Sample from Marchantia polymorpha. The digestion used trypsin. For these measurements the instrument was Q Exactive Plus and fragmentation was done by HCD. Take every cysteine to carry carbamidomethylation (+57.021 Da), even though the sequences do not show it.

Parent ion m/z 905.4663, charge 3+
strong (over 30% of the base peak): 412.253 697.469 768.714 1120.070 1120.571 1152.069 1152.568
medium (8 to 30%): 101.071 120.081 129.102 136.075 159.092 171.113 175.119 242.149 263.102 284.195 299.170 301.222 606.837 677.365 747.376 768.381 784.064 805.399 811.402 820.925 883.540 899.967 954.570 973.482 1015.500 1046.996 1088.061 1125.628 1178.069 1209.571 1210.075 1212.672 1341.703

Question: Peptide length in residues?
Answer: Residues: 26.

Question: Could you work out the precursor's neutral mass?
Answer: The expression (m/z − 1.00728) × 3 evaluates to 2713.377 Da.

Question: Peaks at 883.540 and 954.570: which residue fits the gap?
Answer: The gap equals 71.030 and corresponds to alanine (A), which has a residue mass of 71.037.

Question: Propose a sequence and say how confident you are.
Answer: LGIQPIM[Oxidation]M[Oxidation]SAGELESGNAGEPAKLIR (99%)

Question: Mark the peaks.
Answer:
* 1152.568 = y22²⁺ 13C
* 1120.571 = y22-CH4SO²⁺ 13C
* 1152.069 = y22²⁺
* 697.469 = y6
* 1120.070 = y22-CH4SO²⁺
* 412.253 = b4
* 883.540 = y8
* 284.195 = b3
* 101.071 = imm(Q)
* 175.119 = y1
* 606.837 = y12²⁺
* 299.170 = internal GIQ
* 1212.672 = y12
* 171.113 = b2
* 1046.996 = y20²⁺
* 954.570 = y9
* 820.925 = y16²⁺
* 1341.703 = y13
* 1125.628 = y11
* 973.482 = y19²⁺
* 899.967 = y18²⁺

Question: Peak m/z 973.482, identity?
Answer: At m/z 973.482 the ion is y19²⁺, which denotes the last 19 residues (MSAGELESGNAGEPAKLIR), charge 2+.